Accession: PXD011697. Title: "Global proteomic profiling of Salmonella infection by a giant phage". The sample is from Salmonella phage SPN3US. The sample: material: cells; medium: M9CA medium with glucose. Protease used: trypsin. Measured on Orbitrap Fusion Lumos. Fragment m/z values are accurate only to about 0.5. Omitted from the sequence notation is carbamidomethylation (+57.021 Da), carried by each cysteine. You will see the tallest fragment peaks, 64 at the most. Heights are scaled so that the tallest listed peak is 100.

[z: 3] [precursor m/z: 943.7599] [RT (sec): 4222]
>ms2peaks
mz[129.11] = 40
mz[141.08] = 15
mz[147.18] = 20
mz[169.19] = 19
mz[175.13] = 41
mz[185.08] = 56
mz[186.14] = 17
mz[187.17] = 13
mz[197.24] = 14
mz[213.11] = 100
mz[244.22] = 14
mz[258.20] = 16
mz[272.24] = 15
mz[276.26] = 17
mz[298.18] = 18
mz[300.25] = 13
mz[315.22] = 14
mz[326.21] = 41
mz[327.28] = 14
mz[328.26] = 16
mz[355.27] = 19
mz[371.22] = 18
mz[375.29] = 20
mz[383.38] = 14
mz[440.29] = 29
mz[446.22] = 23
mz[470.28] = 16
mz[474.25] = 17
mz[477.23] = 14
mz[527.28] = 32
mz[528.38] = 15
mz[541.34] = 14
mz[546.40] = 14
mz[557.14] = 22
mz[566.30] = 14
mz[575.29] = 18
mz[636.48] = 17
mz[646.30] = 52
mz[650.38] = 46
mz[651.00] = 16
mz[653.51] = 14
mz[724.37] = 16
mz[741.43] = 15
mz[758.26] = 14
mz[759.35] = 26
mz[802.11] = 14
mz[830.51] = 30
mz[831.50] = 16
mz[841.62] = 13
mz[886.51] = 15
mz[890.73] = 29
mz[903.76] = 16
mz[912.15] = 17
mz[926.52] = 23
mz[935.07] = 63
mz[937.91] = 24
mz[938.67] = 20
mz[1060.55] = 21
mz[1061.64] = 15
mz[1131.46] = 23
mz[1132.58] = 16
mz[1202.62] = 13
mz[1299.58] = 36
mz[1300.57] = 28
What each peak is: 175.13 is y1 +R, 375.29 is y3 +AE, 446.22 is y4 +A, 575.29 is y5 +E, 646.30 is y6 +A, 759.35 is y7 +I, 830.51 is y8 +A, 1060.55 is y10 +DD, 1131.46 is y11 +A, 1202.62 is y12 +A, 1299.58 is y13 +P, 650.38 is y13++, 213.11 is b2 +[+26.0157]-DA, 326.21 is b3 +L, 440.29 is b4 +N, 527.28 is b5 +S, 741.43 is y7-H2O, 724.37 is b8-H2O, 185.08 is a2, 298.18 is a3, 566.30 is b6-H2O or y11++, 937.91 is prec-H2O+++, 528.38 is b5 13C, 831.50 is y8 13C, 1061.64 is y10 13C, 1132.58 is y11 13C, 1300.57 is y13 13C
Best hit: [+26.0157]-DALNSGSAGTDDEVATPAADDAIAEAAER (confidence 90%)
Mods: an acetaldehyde adduct on the N-terminus; Matched intensity: 54%; Bonds covered: 15 of 28; Stretches of unproven order: D1-A2, G6-T16, A27-E28